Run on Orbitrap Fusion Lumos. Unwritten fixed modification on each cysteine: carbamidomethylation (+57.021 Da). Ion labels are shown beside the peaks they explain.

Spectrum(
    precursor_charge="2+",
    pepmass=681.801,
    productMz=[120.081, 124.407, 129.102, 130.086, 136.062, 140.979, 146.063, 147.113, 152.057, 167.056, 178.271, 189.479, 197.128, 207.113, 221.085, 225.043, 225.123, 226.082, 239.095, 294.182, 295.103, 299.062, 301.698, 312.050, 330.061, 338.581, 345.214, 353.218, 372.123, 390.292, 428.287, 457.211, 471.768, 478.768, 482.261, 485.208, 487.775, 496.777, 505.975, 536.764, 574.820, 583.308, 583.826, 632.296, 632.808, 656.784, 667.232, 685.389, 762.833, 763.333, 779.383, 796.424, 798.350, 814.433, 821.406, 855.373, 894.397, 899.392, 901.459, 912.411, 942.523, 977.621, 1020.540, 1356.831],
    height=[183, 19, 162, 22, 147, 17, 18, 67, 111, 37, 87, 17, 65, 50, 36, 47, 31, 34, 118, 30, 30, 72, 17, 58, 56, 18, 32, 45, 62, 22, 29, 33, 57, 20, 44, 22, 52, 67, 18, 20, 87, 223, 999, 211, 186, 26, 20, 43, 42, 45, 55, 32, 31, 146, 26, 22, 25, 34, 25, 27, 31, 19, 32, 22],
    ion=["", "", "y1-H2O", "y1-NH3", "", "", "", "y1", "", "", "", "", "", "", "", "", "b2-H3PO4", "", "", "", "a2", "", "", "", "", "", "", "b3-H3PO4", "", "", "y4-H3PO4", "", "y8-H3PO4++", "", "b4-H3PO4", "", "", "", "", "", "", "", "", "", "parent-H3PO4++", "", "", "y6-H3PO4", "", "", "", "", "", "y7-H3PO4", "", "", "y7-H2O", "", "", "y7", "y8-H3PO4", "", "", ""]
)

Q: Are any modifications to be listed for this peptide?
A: Affirmative: acetylation on the N-terminus, phosphorylation on S1 and phosphorylation on S8.

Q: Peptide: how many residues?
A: Number of residues: 10.

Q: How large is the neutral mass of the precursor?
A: Multiplying (m/z − 1.00728) by 2 gives a neutral mass of 1361.587 Da.

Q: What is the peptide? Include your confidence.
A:
* (ac)-S(ph)LKEEQVS(ph)IK	99%

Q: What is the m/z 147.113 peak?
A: At m/z 147.113 the ion is y1, which denotes the last residue (K), charge 1+.

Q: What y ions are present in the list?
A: y1 and y7.